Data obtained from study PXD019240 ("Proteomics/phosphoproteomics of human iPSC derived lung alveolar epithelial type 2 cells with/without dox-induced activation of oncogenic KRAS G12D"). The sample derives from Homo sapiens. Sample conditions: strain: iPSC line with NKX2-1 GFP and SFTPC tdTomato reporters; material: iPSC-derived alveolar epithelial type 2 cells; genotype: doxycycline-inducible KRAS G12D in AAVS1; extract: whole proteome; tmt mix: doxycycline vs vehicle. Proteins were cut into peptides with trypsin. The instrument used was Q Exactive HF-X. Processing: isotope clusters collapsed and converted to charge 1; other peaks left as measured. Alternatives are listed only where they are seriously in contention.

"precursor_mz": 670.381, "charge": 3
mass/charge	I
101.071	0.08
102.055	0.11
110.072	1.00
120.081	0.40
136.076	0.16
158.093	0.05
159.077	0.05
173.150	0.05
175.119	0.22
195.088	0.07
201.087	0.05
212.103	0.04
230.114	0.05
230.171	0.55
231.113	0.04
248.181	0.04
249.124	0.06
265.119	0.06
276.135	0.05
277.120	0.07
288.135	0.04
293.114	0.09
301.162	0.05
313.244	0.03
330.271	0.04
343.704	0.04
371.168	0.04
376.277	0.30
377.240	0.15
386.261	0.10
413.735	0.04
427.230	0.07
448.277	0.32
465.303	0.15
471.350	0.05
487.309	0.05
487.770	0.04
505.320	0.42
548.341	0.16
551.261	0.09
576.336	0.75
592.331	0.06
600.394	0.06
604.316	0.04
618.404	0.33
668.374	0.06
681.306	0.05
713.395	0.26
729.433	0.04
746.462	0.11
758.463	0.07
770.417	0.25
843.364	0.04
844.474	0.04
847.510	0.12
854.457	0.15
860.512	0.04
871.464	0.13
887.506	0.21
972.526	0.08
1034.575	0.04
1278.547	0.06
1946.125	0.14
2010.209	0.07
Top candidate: LK(+229.16)ESAEFQTQLEK(+229.16)
Probability correct: 99%
Calculated mass: 2008.1247 Da
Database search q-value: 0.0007
From protein: Nucleoprotein TPR (TPR, P12270)
Location: 994-1006
Neutral mass: 2008.121 Da
Peak assignments: 376.277 is y1 | 505.320 is y2 | 618.404 is y3 | 746.462 is y4 | 847.510 is y5 | 471.350 is b2 | 600.394 is b3 | 758.463 is b5 | 887.506 is b6 | 1034.575 is b7 | 487.309 is y2-H2O | 729.433 is y4-NH3 | 101.071 is Q immonium | 102.055 is E immonium | 120.081 is F immonium | 230.171 is intact tag